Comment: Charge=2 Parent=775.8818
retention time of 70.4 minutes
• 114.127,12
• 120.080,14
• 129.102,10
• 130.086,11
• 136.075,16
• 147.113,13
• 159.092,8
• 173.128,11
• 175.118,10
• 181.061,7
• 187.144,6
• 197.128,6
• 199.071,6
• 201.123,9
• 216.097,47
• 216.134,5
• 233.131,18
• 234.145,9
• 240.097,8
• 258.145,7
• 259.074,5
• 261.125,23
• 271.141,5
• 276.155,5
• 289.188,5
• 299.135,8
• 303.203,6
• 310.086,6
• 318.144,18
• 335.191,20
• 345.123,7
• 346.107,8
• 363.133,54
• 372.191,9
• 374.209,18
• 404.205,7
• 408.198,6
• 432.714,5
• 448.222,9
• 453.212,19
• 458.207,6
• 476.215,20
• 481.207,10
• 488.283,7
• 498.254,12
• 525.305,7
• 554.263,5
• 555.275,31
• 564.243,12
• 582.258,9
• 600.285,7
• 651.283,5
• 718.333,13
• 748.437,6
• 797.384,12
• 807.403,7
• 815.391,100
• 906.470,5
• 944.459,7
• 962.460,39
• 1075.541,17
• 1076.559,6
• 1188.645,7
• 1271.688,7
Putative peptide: SQM(+15.99)LLFPYGYTSK
Match probability: 0.99
Error: +0.2 ppm
Share of listed intensity explained: 72%
Backbone bonds with an ion: 11 of 12
Source protein: Mast cell carboxypeptidase A (CPA3, P15088)
Protein's organism: Homo sapiens
Order not fixed by the main ion series: S1-Q2
Assigned peaks:
* 120.080 = Imm-F
* 129.102 = y1-H2O
* 130.086 = y1-NH3
* 136.075 = Imm-Y
* 147.113 = y1
* 199.071 = b2-NH3
* 216.097 = b2
* 216.134 = y2-H2O
* 233.131 = int(M(+15.99)L-CO)
* 234.145 = y2
* 261.125 = int(M(+15.99)L)
* 299.135 = b3-CH4SO
* 318.144 = int(PYG)
* 335.191 = y3
* 345.123 = b3-H2O
* 346.107 = b3-NH3
* 363.133 = b3
* 374.209 = int(M(+15.99)LL)
* 408.198 = y7 2+
* 448.222 = a4
* 458.207 = b4-H2O
* 476.215 = b4
* 481.207 = int(PYGY)
* 498.254 = y4
* 525.305 = b5-CH4SO
* 555.275 = y5
* 582.258 = int(PYGYT)
* 718.333 = y6
* 797.384 = y7-H2O
* 815.391 = y7
* 962.460 = y8
* 1075.541 = y9

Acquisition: Biological source: Homo sapiens. Conditions of this sample: clinical group: histologically normal; time: adult; material: urinary bladder; extract: SDS-PAGE gel protein fractionation; method: gel fractionation, LTQ Orbitrap Elite; fraction: 23. Which fragmentation method? HCD.